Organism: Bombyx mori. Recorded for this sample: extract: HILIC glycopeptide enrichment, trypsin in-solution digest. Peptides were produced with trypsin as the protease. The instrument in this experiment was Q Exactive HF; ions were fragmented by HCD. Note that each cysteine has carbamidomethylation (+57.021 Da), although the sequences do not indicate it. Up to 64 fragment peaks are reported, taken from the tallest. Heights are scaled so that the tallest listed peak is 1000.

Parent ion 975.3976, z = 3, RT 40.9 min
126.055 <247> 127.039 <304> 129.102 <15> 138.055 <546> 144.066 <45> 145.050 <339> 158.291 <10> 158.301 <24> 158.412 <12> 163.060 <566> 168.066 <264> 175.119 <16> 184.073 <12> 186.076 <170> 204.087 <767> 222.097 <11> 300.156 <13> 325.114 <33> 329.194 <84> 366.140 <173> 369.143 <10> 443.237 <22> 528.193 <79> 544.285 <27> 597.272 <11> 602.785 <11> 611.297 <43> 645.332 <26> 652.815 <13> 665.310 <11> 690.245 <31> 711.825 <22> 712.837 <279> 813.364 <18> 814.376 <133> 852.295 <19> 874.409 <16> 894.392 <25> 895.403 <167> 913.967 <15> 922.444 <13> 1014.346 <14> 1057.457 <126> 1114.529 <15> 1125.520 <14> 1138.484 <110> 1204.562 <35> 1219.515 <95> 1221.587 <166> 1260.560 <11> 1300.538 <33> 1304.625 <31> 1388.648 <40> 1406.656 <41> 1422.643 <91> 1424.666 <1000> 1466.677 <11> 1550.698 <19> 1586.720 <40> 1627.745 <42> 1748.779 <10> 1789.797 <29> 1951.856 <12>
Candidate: LGEYN[Glycan:HexNAc2Hex8]TTNPGR
Confidence: very likely
Chemical formula: C115H186N18O69
Monoisotopic mass: 2923.1599 Da
Matched intensity: 64%
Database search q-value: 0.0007
Assignments:
126.055 <247> [unassigned] 127.039 <304> [unassigned] 129.102 <15> [unassigned] 138.055 <546> [ox HexNAc fragment] 144.066 <45> [ox HexNAc fragment] 145.050 <339> [unassigned] 158.291 <10> [unassigned] 158.301 <24> [unassigned] 158.412 <12> [unassigned] 163.060 <566> [unassigned] 168.066 <264> [ox HexNAc-2H2O] 175.119 <16> [y1] 184.073 <12> [unassigned] 186.076 <170> [ox HexNAc-H2O] 204.087 <767> [ox HexNAc] 222.097 <11> [unassigned] 300.156 <13> [b3] 325.114 <33> [unassigned] 329.194 <84> [y3] 366.140 <173> [ox HexHexNAc] 369.143 <10> [unassigned] 443.237 <22> [y4] 528.193 <79> [ox Hex2HexNAc] 544.285 <27> [y5] 597.272 <11> [Y3^3+] 602.785 <11> [unassigned] 611.297 <43> [Y0^2+] 645.332 <26> [y6] 652.815 <13> [unassigned] 665.310 <11> [unassigned] 690.245 <31> [unassigned] 711.825 <22> [unassigned] 712.837 <279> [Y1^2+] 813.364 <18> [unassigned] 814.376 <133> [Y2^2+] 852.295 <19> [unassigned] 874.409 <16> [unassigned] 894.392 <25> [unassigned] 895.403 <167> [Y3^2+] 913.967 <15> [unassigned] 922.444 <13> [y8] 1014.346 <14> [unassigned] 1057.457 <126> [Y5^2+] 1114.529 <15> [unassigned] 1125.520 <14> [unassigned] 1138.484 <110> [unassigned] 1204.562 <35> [unassigned] 1219.515 <95> [unassigned] 1221.587 <166> [Y0] 1260.560 <11> [unassigned] 1300.538 <33> [unassigned] 1304.625 <31> [unassigned] 1388.648 <40> [unassigned] 1406.656 <41> [unassigned] 1422.643 <91> [unassigned] 1424.666 <1000> [Y1] 1466.677 <11> [unassigned] 1550.698 <19> [unassigned] 1586.720 <40> [unassigned] 1627.745 <42> [Y2] 1748.779 <10> [unassigned] 1789.797 <29> [Y3] 1951.856 <12> [Y4]